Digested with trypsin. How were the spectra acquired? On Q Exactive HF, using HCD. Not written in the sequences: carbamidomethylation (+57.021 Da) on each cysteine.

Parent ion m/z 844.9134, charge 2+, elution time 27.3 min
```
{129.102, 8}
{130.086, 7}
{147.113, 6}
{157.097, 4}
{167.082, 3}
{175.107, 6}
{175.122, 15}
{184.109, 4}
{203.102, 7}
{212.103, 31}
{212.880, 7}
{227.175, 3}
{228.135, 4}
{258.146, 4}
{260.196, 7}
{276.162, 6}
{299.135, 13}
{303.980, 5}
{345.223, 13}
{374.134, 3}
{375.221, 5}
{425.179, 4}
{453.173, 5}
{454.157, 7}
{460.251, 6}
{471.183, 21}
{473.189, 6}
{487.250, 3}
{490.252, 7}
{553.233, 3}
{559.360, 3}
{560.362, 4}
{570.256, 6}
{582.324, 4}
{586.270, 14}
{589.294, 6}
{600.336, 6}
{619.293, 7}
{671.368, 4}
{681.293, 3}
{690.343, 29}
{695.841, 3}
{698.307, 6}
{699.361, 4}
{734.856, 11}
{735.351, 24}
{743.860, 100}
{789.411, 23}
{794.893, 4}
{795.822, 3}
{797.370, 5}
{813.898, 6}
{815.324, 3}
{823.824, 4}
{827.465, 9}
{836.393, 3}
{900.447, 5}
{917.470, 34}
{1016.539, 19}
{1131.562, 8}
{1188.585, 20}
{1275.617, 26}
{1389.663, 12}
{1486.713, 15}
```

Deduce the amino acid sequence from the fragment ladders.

For the precursor at m/z 844.9134 in charge state 2+, the neutral mass is 1687.812 Da.

The y series is read from the C-terminus and starts from water plus a proton (19.018):
y1 175.122: +156.104 = R
y3 345.223: +170.101 = possibly A + V, or G + L/I (order not shown)
y4 460.251: +115.028 = D
y5 589.294: +129.043 = E
y6 690.343: +101.049 = T
y7 789.411: +99.068 = V
y8 917.470: +128.059 = Q
y9 1016.539: +99.069 = V
y10 1131.562: +115.023 = D
y11 1188.585: +57.023 = G
y12 1275.617: +87.032 = S
y13 1389.663: +114.046 = N
y14 1486.713: +97.050 = P
Intact peptide (MH+) less the final y ion: 202.11 = maybe T + T

From these steps alone: <202.11>PNSGDVQVTED<170.101>R.

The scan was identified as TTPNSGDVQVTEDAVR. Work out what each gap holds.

Gap 202.11 -> TT (202.095)
Gap 170.101 -> AV (170.106)
Its calculated mass is 1687.801 Da, and the precursor gives 1687.812.

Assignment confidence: confident, 99%
Annotated peaks: y14 2+ (743.860); y8 (917.470); internal PN (212.103); y6 (690.343); y12 (1275.617); y14-NH3 2+ (735.351); y7 (789.411); internal PNSGD (471.183); y11 (1188.585); y9 (1016.539); y1 (175.122); y14 (1486.713); internal PNS (299.135); y3 (345.223); y13 (1389.663); y14-H2O 2+ (734.856); y10 (1131.562); b2 (203.102); y4 (460.251); y5 (589.294); a2 (175.107); y8-NH3 (900.447); internal PN-CO (184.109); internal VQ (228.135); internal NSGD (374.134); precursor-NH3 2+ (836.393)